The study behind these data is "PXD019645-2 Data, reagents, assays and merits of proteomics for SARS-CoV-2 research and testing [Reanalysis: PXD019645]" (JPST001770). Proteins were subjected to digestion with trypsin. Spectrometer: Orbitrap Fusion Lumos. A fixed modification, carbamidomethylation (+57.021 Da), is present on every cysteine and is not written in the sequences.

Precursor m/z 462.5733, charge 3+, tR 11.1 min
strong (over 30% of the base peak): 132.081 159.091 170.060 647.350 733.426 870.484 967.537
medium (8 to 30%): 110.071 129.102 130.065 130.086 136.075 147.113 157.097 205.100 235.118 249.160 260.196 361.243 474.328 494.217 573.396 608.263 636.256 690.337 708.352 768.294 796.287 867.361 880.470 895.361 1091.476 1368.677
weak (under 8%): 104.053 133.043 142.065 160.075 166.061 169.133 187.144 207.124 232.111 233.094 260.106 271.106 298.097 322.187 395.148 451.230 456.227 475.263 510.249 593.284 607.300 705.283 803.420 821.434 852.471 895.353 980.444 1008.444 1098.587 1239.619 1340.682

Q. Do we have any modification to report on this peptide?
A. No.

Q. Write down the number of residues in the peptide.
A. Residues: 11.

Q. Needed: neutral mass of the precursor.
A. M = (m/z − 1.00728) × 3 = 1384.698 Da.

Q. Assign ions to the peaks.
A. y1 = 147.11; y2 = 260.20; y3 = 361.24; y4 = 474.33; y5 = 573.40; y6 = 733.43; y7 = 870.48; y8 = 967.54; y9 = 1098.59; y1-H2O = 129.10; y1-NH3 = 130.09; y7-H2O = 852.47; y8-H2O++ = 475.26; internal-TM-CO = 205.10; internal-PH-CO = 207.12; internal-CV-CO = 232.11; internal-TM = 233.09; internal-PH = 235.12; internal-CV = 260.11; internal-HC = 298.10; internal-PHC = 395.15; internal-PHCV = 494.22; internal-HCVL = 510.25; internal-PHCVL = 607.30; internal-PHCVLT = 708.35; M immonium = 104.05; H immonium = 110.07; C(cam) immonium = 133.04; W immonium = 159.09

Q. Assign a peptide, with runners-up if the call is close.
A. WTMPHCVLTLK
Reliability: 0.99